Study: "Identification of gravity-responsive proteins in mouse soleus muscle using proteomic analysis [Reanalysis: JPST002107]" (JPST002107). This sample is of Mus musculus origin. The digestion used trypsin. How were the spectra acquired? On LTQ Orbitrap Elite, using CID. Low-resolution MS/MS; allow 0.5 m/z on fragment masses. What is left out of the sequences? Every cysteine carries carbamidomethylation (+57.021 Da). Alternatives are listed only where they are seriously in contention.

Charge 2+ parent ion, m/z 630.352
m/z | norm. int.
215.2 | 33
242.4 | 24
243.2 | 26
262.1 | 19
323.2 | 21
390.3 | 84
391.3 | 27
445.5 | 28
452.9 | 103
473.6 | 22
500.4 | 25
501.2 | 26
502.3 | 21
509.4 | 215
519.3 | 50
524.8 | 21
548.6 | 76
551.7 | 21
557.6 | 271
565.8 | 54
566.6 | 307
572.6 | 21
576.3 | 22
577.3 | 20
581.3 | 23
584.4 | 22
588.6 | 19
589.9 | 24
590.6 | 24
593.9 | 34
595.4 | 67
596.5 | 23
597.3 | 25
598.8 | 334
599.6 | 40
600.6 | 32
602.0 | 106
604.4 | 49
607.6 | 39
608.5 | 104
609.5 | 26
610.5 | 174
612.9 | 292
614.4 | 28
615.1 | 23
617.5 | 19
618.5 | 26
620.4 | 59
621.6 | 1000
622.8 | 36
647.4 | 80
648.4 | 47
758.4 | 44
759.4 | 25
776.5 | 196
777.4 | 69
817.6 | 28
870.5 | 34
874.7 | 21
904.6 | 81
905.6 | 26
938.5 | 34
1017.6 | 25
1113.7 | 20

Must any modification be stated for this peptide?
No, nothing to report.

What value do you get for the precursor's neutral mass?
1258.689 Da, calculated as (m/z − 1.00728) × 2.

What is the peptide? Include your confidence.
EILKEQESRK
How sure: 99%

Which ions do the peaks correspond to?
390.3 is y3; 519.3 is y4; 647.4 is y5; 776.5 is y6; 904.6 is y7; 452.9 is y7 2+; 1017.6 is y8; 509.4 is y8 2+; 243.2 is b2; 870.5 is b7; 758.4 is y6-H2O; 595.4 is b5-H2O; 215.2 is a2; 621.6 is p-H2O 2+; 391.3 is y3 isotope; 777.4 is y6 isotope; 905.6 is y7 isotope

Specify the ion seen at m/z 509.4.
That's y8 2+ at m/z 509.4, in other words the last 8 residues (LKEQESRK), charge 2+.

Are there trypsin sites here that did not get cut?
n = 2; after K4 and R9.

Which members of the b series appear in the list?
b2 and b7.